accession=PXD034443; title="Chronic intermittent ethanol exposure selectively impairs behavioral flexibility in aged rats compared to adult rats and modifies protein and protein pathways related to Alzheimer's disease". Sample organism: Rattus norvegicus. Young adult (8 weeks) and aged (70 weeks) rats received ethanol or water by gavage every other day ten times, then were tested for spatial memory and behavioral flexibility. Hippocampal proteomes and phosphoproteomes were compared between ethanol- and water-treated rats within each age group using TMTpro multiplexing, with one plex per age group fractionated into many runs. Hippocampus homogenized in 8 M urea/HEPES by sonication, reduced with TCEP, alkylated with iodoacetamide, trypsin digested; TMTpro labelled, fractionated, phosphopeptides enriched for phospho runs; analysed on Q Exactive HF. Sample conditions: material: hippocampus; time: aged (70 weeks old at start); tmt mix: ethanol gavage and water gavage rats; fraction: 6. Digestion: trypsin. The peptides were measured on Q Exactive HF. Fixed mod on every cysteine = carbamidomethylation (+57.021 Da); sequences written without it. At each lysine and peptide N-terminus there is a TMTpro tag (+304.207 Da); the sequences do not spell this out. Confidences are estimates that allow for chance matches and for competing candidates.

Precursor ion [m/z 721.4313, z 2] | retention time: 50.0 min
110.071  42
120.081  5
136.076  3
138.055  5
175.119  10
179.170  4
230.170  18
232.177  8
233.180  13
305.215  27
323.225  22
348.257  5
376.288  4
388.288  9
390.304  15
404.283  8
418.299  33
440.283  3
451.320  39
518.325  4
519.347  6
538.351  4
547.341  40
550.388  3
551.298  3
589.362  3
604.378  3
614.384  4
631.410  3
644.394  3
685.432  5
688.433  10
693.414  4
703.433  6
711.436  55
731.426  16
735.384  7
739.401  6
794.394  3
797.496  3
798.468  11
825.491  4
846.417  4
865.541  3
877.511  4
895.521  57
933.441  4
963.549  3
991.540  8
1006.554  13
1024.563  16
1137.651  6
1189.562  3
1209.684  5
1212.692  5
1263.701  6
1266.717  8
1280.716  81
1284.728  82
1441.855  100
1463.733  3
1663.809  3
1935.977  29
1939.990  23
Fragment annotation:
- y1+ +K, 451.320
- y2+ +Y, 614.384
- y3+ +P, 711.436
- y4+ +S, 798.468
- y5+ +P, 895.521
- y6+ +E, 1024.563
- b1+ +I, 418.299
- b2+ +E, 547.341
- b3+ +P, 644.394
- b4+ +S, 731.426
- b6+ +PY, 991.540
- y5-H2O+, 877.511
- y6-H2O+, 1006.554
- a1+, 390.304
- a2+, 519.347
- a4+, 703.433
- a6+, 963.549
- prec+, 1441.855
- immonium Y, 136.076
- intact tag, 305.215
Proposed sequence: IEPSPYK
How sure: 99%
Precursor mass error: +0.5 ppm
Intensity explained: 49%
Protein match: Transmembrane 9 superfamily member 2 (Tm9sf2, Q66HG5)
Location: 105-111
Neutral mass: 1440.848 Da
Residues whose order the peaks leave open: none